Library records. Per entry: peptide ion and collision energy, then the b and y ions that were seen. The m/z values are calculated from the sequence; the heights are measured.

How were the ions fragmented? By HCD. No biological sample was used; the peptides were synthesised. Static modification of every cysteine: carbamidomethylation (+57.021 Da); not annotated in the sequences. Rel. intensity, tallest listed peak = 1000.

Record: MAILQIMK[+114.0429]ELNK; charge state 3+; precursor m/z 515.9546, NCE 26
147.113;220[y1+] 203.085;1000[b2+] 261.156;310[y2+] 316.169;300[b3+] 373.214;60[y5++]
374.240;130[y3+] 429.253;80[b4+] 438.734;210[y6++] 495.276;110[y7++] 503.282;280[y4+]
557.312;440[b5+] 559.305;330[y8++] 615.847;730[y9++] 670.396;250[b6+] 672.389;690[y10++]
707.908;600[y11++] 745.420;720[y5+] 801.436;50[b7+] 876.461;710[y6+] 989.545;470[y7+]
1117.603;200[y8+] 1230.688;60[y9+]

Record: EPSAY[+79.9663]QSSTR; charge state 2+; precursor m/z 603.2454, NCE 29
175.119;70[y1+] 276.167;150[y2+] 363.199;280[y3+] 446.682;260[y7++] 450.231;630[y4+]
490.198;520[y8++] 538.724;230[y9++] 578.289;790[y5+] 821.319;1000[y6+] 892.356;310[y7+]
979.388;580[y8+]

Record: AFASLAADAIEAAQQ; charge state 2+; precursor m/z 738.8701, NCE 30
147.076;540[y1+] 219.113;1000[b2+] 275.135;400[y2+] 290.150;780[b3+] 346.172;110[y3+]
377.182;290[b4+] 490.266;390[b5+] 561.303;360[b6+] 632.340;190[b7+] 747.367;360[b8+]
818.404;650[b9+] 931.488;240[b10+] 1060.531;360[b11+] 1131.568;210[b12+]

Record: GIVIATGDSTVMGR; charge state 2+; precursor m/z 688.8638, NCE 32
171.113;350[b2+] 175.119;100[y1+] 232.140;60[y2+] 270.181;710[b3+] 363.181;100[y3+]
383.265;80[b4+] 454.302;30[b5+] 462.249;50[y4+] 563.297;50[y5+] 650.329;350[y6+]
765.356;140[y7+] 822.377;490[y8+] 923.425;790[y9+] 994.462;1000[y10+] 1107.546;400[y11+]
1206.615;60[y12+]

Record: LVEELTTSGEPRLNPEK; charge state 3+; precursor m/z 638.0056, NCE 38
147.113;310[y1+] 213.160;670[b2+] 276.155;40[y2+] 342.202;100[b3+] 373.208;370[y3+]
427.248;120[y7++] 471.245;100[b4+] 487.251;80[y4+] 563.796;190[y10++] 600.335;30[y5+]
614.320;280[y11++] 664.844;280[y12++] 721.386;120[y13++] 785.907;30[y14++] 850.429;40[y15++]
853.489;1000[y7+] 982.532;50[y8+] 1039.553;480[y9+] 1126.585;600[y10+] 1227.633;620[y11+]
1328.680;370[y12+] 1441.765;50[y13+]